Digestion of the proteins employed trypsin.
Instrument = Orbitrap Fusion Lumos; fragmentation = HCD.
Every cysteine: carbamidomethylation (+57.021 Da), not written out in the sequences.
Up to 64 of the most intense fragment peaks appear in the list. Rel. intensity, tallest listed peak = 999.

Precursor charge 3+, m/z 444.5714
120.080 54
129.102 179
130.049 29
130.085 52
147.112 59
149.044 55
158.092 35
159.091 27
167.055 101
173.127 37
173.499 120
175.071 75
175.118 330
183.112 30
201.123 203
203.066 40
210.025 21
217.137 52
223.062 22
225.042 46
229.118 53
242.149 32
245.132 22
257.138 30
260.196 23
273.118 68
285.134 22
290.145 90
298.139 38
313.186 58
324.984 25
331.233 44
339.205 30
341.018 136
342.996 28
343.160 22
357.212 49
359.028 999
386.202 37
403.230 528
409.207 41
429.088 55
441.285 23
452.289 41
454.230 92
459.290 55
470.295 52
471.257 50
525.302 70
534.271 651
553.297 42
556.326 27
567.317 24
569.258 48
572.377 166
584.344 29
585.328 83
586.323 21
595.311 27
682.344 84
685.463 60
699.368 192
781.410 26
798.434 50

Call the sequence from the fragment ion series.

The precursor ion (m/z 444.5714, charge 3+) has a neutral mass of 1330.692 Da.

y series, C-terminal end first, starting from the mass of water plus a proton (19.018):
y1 175.118: +156.100 = R
y2 290.145: +115.027 = D
y3 403.230: +113.085 = L/I
y4 534.271: +131.041 = M
The whole peptide (MH+) lies 797.43 above the last y ion, matching a gap of unknown composition

b ladder, starting at 1.007 for a proton, read from the N-terminus:
b2 229.118: +228.111 = maybe D + L/I, or E + V, or M + P; order not shown
b3 357.212: +128.094 = K
b4 470.295: +113.083 = L/I
b5 585.328: +115.033 = D
b6 699.368: +114.040 = N
b7 798.434: +99.066 = V

Partial sequence: <gap 228.111>KLDNVMLDR. Any L could be I.

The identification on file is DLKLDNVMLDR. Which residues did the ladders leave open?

228.111: DL, 228.111 by calculation
The peptide's calculated mass is 1330.691 Da.

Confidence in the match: firm
Matched peaks: y1-NH3 (158.092) | y1 (175.118) | a2 (201.123) | ML-CO internal (217.137) | b2 (229.118) | ML internal (245.132) | y2-NH3 (273.118) | y2 (290.145) | b3-H2O (339.205) | LDN internal (343.160) | b3 (357.212) | y3-NH3 (386.202) | y3 (403.230) | b4-H2O (452.289) | b4 (470.295) | KLDN internal (471.257) | y4 (534.271) | b5-H2O (567.317) | b5 (585.328) | b6-NH3 (682.344) | b6 (699.368) | b7-NH3 (781.410) | b7 (798.434)